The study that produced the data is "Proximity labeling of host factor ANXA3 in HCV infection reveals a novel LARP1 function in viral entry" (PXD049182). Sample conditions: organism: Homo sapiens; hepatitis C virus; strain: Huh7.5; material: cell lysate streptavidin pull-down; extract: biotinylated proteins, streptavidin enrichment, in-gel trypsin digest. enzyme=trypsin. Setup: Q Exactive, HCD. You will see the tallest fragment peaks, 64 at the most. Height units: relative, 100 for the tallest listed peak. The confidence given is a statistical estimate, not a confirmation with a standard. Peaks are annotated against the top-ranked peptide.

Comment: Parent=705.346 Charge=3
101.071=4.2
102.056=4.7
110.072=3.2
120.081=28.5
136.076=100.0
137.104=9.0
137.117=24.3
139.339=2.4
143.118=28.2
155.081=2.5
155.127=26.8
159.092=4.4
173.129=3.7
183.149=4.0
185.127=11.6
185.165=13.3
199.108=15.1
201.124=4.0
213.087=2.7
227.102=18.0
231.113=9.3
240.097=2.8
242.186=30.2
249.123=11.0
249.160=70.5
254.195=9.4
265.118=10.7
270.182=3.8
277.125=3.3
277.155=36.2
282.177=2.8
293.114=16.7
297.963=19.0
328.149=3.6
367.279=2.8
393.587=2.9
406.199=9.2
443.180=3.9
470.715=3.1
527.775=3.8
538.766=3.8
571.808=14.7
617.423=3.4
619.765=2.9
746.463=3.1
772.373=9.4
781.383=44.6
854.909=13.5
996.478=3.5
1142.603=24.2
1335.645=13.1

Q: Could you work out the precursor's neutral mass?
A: 2113.016 Da, calculated as (m/z − 1.00728) × 3.

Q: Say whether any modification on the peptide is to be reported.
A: Yes, report a heavy SILAC label on K14 and a heavy SILAC label on K17.

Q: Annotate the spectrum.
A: 155.127 y1 | 254.195 y2 | 367.279 y3 | 617.423 y5 | 746.463 y6 | 1335.645 y11 | 781.383 y13²⁺ | 854.909 y14²⁺ | 277.155 b2 | 406.199 b3 | 137.117 y1-H2O | 772.373 y13-H2O²⁺ | 249.160 a2 | 199.108 internal-PE-CO | 227.102 internal-PE | 265.118 internal-YE-CO | 293.114 internal-YE | 328.149 internal-PET | 443.180 internal-PETD | 102.056 imm E | 120.081 imm F | 136.076 imm Y

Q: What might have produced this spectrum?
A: IYEFPETDDEEENK[+8.0142]LVK[+8.0142] - confident, 99%

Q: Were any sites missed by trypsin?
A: Missed cleavages: none.

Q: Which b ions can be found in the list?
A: b2 and b3.